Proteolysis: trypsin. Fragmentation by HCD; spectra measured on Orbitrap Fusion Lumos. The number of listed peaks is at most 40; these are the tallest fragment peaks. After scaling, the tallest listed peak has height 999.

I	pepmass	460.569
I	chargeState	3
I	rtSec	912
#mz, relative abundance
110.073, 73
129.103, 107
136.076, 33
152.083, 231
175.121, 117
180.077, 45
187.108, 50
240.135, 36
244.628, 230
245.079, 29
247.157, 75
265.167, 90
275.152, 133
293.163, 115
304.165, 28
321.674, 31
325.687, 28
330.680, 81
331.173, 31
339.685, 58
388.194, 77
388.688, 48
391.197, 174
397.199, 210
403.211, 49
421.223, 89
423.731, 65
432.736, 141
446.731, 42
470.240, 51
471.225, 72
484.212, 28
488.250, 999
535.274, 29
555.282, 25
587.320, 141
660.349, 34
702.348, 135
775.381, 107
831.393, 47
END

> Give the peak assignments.
175.121 y1; 304.165 y2; 391.197 y3; 488.250 y4; 244.628 y4²⁺; 587.320 y5; 702.348 y6; 831.393 y7; 180.077 b1; 293.163 b2; 421.223 b3; 339.685 b5²⁺; 397.199 b6²⁺; 446.731 b7²⁺; 470.240 y4-H2O; 471.225 y4-NH3; 535.274 y9-H2O²⁺; 275.152 b2-H2O; 403.211 b3-H2O; 660.349 b5-H2O; 330.680 b5-H2O²⁺; 331.173 b5-NH3²⁺; 775.381 b6-H2O; 388.194 b6-H2O²⁺; 388.688 b6-NH3²⁺; 152.083 a1; 265.167 a2; 245.079 int ED; 110.073 immonium H

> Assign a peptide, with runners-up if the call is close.
  [+42.0106]-HIQKEDVPSER (confidence 0.90)

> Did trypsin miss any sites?
n = 1; after K4.